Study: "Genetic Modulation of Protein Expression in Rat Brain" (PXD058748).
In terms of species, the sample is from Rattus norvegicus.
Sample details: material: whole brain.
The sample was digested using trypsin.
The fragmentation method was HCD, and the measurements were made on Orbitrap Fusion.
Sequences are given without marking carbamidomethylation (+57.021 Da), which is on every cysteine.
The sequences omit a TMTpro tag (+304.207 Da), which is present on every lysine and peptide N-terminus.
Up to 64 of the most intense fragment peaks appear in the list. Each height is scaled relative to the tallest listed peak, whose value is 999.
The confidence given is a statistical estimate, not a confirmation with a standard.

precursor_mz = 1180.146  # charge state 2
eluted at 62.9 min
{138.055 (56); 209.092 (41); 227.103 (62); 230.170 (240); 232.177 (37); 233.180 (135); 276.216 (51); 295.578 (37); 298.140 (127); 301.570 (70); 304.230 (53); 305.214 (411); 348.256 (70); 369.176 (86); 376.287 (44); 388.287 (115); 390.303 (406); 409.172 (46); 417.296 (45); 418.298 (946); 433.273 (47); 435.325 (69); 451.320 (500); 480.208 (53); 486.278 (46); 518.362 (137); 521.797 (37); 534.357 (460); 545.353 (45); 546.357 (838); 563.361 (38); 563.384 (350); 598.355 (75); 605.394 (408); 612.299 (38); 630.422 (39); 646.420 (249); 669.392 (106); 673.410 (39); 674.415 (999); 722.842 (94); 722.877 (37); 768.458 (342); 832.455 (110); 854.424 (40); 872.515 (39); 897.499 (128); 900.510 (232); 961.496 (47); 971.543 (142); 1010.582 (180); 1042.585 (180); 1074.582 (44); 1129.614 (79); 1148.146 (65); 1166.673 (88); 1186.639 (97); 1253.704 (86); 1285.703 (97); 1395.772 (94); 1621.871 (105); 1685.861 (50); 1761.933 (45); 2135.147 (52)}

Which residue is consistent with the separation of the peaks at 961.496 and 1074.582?
The gap equals 113.086 and corresponds to leucine or isoleucine (L/I), which has a residue mass of 113.084.

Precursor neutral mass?
2358.277 Da, the result of (m/z minus 1.00728) times 2.

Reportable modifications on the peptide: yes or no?
Yes, record oxidation on M15.

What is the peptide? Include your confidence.
LQQPEAASGVLEYAM[Oxidation]K (confidence 99%)

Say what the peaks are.
451.320: y1, 598.355: y2, 669.392: y3, 832.455: y4, 961.496: y5, 1074.582: y6, 1685.861: y13, 418.298: b1, 546.357: b2, 674.415: b3, 900.510: b5, 971.543: b6, 1042.585: b7, 1129.614: b8, 1186.639: b9, 1285.703: b10, 1761.933: b14, 534.357: y2-CH4SO, 605.394: y3-CH4SO, 768.458: y4-CH4SO, 897.499: y5-CH4SO, 1010.582: y6-CH4SO, 1166.673: y8-CH4SO, 1253.704: y9-CH4SO, 1395.772: y11-CH4SO, 1621.871: y13-CH4SO, 390.303: a1, 518.362: a2, 646.420: a3, 872.515: a5, 1148.146: precursor-CH4SO²⁺, 209.092: internal PE-H2O, 227.103: internal PE, 298.140: internal PEA, 369.176: internal PEAA, 305.214: whole tag

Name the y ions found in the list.
y1, y2, y3, y4, y5, y6 and y13.

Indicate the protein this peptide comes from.
Serine/threonine-protein kinase mTOR (Mtor, P42346), residues 1423 to 1438.

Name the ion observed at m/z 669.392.
m/z 669.392 is labelled y3, which refers to the last 3 residues (AMK), charge 1+.